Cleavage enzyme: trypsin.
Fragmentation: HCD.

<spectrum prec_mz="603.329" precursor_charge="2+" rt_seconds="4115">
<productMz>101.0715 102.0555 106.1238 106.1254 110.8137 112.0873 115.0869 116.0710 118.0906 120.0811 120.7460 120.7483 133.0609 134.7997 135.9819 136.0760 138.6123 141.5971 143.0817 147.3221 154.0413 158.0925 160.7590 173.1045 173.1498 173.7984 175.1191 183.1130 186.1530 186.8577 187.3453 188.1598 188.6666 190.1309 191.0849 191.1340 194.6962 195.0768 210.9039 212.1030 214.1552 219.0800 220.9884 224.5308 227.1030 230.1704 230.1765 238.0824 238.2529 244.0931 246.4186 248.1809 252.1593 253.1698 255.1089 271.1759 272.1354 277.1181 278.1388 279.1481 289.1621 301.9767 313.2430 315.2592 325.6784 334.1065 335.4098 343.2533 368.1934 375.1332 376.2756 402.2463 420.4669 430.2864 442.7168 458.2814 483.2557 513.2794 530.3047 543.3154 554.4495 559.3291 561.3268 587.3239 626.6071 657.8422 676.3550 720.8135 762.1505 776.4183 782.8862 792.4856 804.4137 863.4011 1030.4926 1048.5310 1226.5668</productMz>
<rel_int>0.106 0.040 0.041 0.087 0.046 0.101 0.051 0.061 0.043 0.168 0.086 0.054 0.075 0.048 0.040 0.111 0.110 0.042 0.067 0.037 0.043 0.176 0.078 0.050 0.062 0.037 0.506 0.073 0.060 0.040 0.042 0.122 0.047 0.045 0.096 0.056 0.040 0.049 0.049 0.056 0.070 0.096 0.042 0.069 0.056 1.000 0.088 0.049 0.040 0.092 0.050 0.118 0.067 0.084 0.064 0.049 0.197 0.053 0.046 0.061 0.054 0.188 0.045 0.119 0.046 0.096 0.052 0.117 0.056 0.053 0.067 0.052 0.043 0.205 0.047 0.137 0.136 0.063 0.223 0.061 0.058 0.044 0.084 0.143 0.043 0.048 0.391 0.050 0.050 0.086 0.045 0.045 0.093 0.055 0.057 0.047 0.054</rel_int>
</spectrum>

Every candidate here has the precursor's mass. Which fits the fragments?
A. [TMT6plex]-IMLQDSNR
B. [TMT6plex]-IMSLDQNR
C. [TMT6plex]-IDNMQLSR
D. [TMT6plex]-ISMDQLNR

D.

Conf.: firm, 99%
Ion assignments: 101.0715: Imm-Q | 112.0873: Imm-R-NH3 | 158.0925: y1-NH3 | 175.1191: y1 | 230.1704: whole tag | 272.1354: y2-NH3 | 289.1621: y2 | 315.2592: a1 | 334.1065: int(SMD) | 343.2533: b1 | 375.1332: int(MDQ) | 402.2463: y3 | 430.2864: b2 | 513.2794: y4-NH3 | 530.3047: y4 | 543.3154: b3-H2O | 561.3268: b3 | 676.3550: b4 | 776.4183: a5 | 804.4137: b5 | 863.4011: y7